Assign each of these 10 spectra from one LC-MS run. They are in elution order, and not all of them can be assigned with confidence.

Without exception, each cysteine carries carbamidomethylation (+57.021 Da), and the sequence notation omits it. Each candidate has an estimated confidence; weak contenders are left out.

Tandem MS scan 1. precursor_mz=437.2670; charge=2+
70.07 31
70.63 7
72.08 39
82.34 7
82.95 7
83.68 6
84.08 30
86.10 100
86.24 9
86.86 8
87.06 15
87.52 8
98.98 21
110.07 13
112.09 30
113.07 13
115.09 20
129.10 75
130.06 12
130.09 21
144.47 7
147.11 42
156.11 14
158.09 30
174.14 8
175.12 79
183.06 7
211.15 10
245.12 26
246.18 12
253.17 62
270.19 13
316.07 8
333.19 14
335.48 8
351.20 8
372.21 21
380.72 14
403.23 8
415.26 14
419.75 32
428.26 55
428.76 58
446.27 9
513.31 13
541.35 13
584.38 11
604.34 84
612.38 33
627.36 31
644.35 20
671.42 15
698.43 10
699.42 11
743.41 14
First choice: LRGTLASR
Chance of being right: 99%
Other candidates: none in contention
Backbone bonds with an ion: 6 of 7
Neutral mass: 872.519 Da
Matched peaks: imm L/I 86.10, y6 604.34, y1 175.12, b2-NH3 253.17, p-NH3 2+ 428.76, b4 428.26, b6 612.38, imm R-NH3 112.09, y1-NH3 158.09, y2-NH3 245.12, y7-NH3 2+ 372.21, a7 671.42, y7 2+ 380.72, y3 333.19, y7-NH3 743.41, b5 541.35, b2 270.19, a6 584.38, b7 699.42, y4 446.27

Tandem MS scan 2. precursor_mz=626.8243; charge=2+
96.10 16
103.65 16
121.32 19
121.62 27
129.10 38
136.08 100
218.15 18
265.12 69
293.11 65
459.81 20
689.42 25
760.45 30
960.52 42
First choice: YEEAATELKAK
Chance of being right: 90%
Other candidates: none in contention
Backbone bonds with an ion: 4 of 10
Neutral mass: 1251.634 Da
Matched peaks: imm Y 136.08, a2 265.12, b2 293.11, y9 960.52, y1-H2O 129.10, y7 760.45, y6 689.42, y2 218.15

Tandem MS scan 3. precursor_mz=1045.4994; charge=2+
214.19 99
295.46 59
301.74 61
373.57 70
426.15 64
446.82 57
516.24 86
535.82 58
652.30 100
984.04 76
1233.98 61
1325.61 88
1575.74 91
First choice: SAVQEHIDTTNQHLPEDR
Chance of being right: 60%
Other candidates: none in contention
Neutral mass: 2088.984 Da
Matched peaks: b6 652.30, y13 1575.74, y11 1325.61, y4 516.24

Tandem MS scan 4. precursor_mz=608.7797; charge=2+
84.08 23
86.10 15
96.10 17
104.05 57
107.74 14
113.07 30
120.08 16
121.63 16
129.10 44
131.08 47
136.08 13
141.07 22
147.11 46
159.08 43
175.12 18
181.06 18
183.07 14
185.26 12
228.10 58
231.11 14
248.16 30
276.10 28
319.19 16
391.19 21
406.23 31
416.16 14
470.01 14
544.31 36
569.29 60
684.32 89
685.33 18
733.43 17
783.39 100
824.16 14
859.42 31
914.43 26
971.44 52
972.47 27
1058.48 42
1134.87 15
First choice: GTSGMVDYSATK
Chance of being right: 99%
Other candidates: none in contention
Backbone bonds with an ion: 10 of 11
Neutral mass: 1215.545 Da
Matched peaks: y7 783.39, y6 684.32, y5 569.29, b3-H2O 228.10, imm M 104.05, y9 971.44, a2 131.08, y1 147.11, y1-H2O 129.10, b2 159.08, y10 1058.48, y4 406.23, y2 248.16, int. SGM 276.10, y8 914.43, imm K-NH3 84.08, b2-H2O 141.07, y3 319.19, b5-H2O 416.16, int. MV 231.11, imm Y 136.08

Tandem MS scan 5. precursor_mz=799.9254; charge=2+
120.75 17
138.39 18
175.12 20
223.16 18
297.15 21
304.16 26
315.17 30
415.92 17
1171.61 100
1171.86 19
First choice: INSLPEDAVIKDER
Chance of being right: 90%
Other candidates: none in contention
Backbone bonds with an ion: 4 of 13
Neutral mass: 1597.836 Da
Matched peaks: y10 1171.61, b3 315.17, y2 304.16, b3-H2O 297.15, y1 175.12

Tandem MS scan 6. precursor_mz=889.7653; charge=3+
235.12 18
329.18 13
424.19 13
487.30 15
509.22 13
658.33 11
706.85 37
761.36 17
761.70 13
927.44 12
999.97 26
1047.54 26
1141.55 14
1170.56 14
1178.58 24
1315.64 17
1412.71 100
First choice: TVQGPWGGGNAMVPHMSGTSIDAQIR
Chance of being right: 90%
Other candidates: none in contention
Backbone bonds with an ion: 8 of 25
Neutral mass: 2666.274 Da
Matched peaks: y13 1412.71, y13 2+ 706.85, y10 1047.54, y20 2+ 999.97, y11 1178.58, int. PH 235.12, y12 1315.64, y4 487.30, y22 2+ 1141.55, b3 329.18, y12 2+ 658.33

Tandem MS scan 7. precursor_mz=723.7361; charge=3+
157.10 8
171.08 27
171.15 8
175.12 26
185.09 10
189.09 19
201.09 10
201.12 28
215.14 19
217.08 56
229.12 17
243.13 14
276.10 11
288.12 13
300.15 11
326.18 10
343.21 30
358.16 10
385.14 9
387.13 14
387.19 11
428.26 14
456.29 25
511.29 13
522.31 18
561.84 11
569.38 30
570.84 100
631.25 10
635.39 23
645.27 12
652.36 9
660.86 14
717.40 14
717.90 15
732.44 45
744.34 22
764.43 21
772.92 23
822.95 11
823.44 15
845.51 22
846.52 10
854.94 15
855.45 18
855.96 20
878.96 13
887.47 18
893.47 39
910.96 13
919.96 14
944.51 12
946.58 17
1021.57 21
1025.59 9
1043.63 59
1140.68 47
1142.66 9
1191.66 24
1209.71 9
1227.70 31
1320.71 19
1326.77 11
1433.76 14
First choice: LDESAEVVVSPPTLYLLPAR
Chance of being right: 90%
Other candidates: none in contention
Backbone bonds with an ion: 15 of 19
Neutral mass: 2168.186 Da
Matched peaks: y10 2+ 570.84, y9 1043.63, y10 1140.68, y6 732.44, y11 1227.70, y3 343.21, y5 569.38, a2 201.12, y1 175.12, y4 456.29, y7 845.51, b7 744.34, int. TL 215.14, y9 2+ 522.31, b2 229.12, y8 946.58, int. ESA 288.12, b6 645.27, y10-H2O 2+ 561.84, int. AEV 300.15, y12 1326.77, int. SAEV 387.19, b3 358.16, int. AE 201.09, int. SP 185.09, y3-NH3 326.18, y11-H2O 1209.71, int. SP-CO 157.10
Probably mixed in: TDLEM[+15.9949]QIEGLKEELAYLR/3 at m/z 723.04, with b2 217.08, y5 635.39, y6 764.43, y7 893.47, y8 1021.57, y11 1320.71

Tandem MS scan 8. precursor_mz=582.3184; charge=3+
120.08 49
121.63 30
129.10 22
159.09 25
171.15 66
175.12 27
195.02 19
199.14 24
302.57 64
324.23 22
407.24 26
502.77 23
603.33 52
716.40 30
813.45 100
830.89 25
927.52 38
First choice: VVNSASFLNPLELWR
Chance of being right: 90%
Other candidates: none in contention
Backbone bonds with an ion: 6 of 14
Neutral mass: 1743.933 Da
Matched peaks: y6 813.45, a2 171.15, y4 603.33, imm F 120.08, y7 927.52, y5 716.40, y1 175.12, y6 2+ 407.24, imm W 159.09, b2 199.14

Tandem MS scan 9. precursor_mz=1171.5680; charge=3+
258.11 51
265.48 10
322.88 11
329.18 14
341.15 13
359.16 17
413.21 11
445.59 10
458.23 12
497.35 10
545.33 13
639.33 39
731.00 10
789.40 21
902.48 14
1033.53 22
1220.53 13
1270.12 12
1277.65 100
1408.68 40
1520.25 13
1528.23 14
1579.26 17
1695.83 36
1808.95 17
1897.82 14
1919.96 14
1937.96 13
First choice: GAEVTGFSNLEEDQVQLSSIMPFMLEDELKR
Chance of being right: 85%
Other candidates: none in contention
Backbone bonds with an ion: 10 of 30
Neutral mass: 3511.682 Da
Matched peaks: y10 1277.65, b3 258.11, y11 1408.68, y10 2+ 639.33, y14 1695.83, y8 1033.53, y6 789.40, y15 1808.95, y16-NH3 1919.96, y7 902.48, y26 2+ 1528.23, int. QLS 329.18, y4 545.33, b5 458.23

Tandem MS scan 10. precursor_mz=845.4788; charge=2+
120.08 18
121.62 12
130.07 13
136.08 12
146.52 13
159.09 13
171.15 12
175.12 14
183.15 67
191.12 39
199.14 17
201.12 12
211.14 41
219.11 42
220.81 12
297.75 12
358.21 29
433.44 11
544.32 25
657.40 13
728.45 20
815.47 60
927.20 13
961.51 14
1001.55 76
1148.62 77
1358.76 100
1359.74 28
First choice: AFIPIFWSALGAQLR
Chance of being right: 99%
Other candidates: none in contention
Backbone bonds with an ion: 9 of 14
Neutral mass: 1688.943 Da
Matched peaks: y12 1358.76, y10 1148.62, y9 1001.55, int. IP-CO 183.15, y8 815.47, b2 219.11, int. IP 211.14, a2 191.12, int. FIP 358.21, y5 544.32, y7 728.45, imm F 120.08, y1 175.12, imm W 159.09, y6 657.40

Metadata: This one is from Aspergillus brasiliensis CBS 101740. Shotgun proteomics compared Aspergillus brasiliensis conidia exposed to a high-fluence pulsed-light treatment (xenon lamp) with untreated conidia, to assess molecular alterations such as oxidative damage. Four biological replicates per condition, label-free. Proteins briefly migrated in SDS-PAGE, excised as a single band, cysteines alkylated, trypsin digested; label-free LC-MS/MS on a Q Exactive HF. Sample details: strain: CBS 101740; material: conidia; treatment: pulsed light; dose: 1.24 J/cm2. Enzyme used for proteolysis: trypsin. The mass spectrometer was Q Exactive HF.